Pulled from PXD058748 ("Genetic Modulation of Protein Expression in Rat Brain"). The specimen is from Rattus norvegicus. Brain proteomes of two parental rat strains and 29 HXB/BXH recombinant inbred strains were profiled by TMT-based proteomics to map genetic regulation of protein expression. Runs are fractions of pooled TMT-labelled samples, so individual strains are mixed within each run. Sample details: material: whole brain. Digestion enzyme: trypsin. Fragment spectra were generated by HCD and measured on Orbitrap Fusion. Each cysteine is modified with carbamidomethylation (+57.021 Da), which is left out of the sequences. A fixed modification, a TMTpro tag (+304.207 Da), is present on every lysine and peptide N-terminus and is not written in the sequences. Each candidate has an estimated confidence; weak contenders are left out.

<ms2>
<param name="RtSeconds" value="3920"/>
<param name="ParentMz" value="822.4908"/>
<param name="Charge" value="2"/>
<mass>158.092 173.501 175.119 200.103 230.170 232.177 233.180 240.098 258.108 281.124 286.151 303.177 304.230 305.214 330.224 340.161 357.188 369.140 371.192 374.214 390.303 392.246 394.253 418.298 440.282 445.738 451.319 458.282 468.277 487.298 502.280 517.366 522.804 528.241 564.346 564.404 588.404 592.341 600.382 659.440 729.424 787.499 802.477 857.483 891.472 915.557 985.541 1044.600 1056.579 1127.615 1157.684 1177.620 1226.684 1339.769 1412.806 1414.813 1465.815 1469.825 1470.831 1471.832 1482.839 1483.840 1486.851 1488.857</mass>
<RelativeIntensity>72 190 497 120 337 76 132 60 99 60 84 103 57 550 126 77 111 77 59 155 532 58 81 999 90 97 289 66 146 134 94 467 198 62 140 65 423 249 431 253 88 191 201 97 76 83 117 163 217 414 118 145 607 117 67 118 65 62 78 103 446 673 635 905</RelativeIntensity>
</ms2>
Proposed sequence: IVAAQQELLAQR (very strong)
Molecular formula: C66[13C]7H127N19[15N]2O21
Monoisotopic mass: 1642.9691 Da
Share of listed intensity explained: 53%
Bonds covered: 11 of 11
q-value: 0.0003
Protein match: IQ motif and Sec7 domain ArfGEF 1 (Iqsec1, A0ABK0M7V6)
Position in protein: 21-32
Organism: Rattus norvegicus
Neutral mass: 1642.967 Da
Stretches of unproven order: none
Ion assignments:
| m/z | ion |
|---|---|
| 418.298 | b1 |
| 1226.684 | y11 |
| 305.214 | cleaved tag |
| 390.303 | a1 |
| 175.119 | y1 |
| 517.366 | b2 |
| 600.382 | y5 |
| 588.404 | b3 |
| 1127.615 | y10 |
| 659.440 | b4 |
| 1056.579 | y9 |
| 787.499 | b5 |
| 1044.600 | b7 |
| 374.214 | y3 |
| 487.298 | y4 |
| 200.103 | int(AQ) |
| 1157.684 | b8 |
| 985.541 | y8 |
| 357.188 | y3-NH3 |
| 303.177 | y2 |
| 258.108 | int(QE) |
| 857.483 | y7 |
| 729.424 | y6 |
| 286.151 | y2-NH3 |
| 915.557 | b6 |
| 158.092 | y1-NH3 |
| 240.098 | int(QE-H2O) |
| 371.192 | int(QEL) |